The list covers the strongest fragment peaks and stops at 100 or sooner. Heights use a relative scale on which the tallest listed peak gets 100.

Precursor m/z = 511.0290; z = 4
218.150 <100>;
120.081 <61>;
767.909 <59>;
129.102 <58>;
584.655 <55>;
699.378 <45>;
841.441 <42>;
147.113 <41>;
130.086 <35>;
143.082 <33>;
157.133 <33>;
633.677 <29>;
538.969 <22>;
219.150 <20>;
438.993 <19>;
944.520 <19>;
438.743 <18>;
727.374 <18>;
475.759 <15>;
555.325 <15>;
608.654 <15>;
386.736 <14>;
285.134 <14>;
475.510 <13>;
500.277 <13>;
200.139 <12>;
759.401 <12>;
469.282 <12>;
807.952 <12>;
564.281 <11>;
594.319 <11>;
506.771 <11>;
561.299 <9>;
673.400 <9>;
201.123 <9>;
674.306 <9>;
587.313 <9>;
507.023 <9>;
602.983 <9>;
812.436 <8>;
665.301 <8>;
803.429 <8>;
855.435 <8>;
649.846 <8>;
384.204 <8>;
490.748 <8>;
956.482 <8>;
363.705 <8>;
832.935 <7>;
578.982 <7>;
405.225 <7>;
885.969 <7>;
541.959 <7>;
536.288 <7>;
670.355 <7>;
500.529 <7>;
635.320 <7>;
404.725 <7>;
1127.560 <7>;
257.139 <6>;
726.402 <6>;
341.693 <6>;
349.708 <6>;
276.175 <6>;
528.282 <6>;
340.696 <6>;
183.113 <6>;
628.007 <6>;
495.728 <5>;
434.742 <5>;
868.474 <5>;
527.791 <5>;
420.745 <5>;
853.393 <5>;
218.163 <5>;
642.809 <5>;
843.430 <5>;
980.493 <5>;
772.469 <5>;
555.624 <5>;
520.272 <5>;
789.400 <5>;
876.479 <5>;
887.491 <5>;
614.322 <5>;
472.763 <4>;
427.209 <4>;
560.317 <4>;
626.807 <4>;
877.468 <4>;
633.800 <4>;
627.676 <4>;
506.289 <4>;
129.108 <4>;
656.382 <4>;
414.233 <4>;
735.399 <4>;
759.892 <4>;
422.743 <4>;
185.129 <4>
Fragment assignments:
147.113,y1
218.150,y2
560.317,y5
673.400,y6
772.469,y7
386.736,y7++
887.491,y8
944.520,y9
472.763,y9++
587.313,y11++
807.952,y15++
538.969,y15+++
876.479,y16++
584.655,y16+++
438.743,y16++++
633.677,y17+++
475.510,y17++++
143.082,b1
427.209,b3
341.693,b5++
257.139,b6+++
868.474,b7
434.742,b7++
635.320,b11++
608.654,b16+++
129.102,y1-H2O
130.086,y1-NH3
200.139,y2-H2O
201.123,y2-NH3
527.791,y10-H2O++
528.282,y10-NH3++
626.807,b11-NH3++
506.771,precursor-NH3++++
285.134,int(FH)
384.204,int(FHV)
120.081,immonium F
438.993,y16++++ iso1
475.759,y17++++ iso1
507.023,precursor-NH3++++ iso1
Top candidate: (+43.01)-VFHVRSVTQGDVIRADAK
Estimated confidence: 85%
Mods: carbamylation on the N-terminus | Calculated mass: 2040.0865 Da | Precursor error: +0.2 ppm | Backbone bonds with an ion: 13 of 17 | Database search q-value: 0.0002 | Protein's organism: Trichoplusia ni | Neutral mass: 2040.087 Da | Residues whose order the peaks leave open: V4-R5, T8-Q9, R14-D16

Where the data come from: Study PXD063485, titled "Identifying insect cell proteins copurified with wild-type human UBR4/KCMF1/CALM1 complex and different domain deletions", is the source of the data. Sample from Trichoplusia ni. Experimental condition: strain: High Five cells; material: purified recombinant human UBR4/KCMF1/CALM1 complex with copurified insect proteins; extract: HisTrap affinity and size-exclusion purification. Enzyme: trypsin. Spectra from Orbitrap Exploris 480, fragmentation method HCD.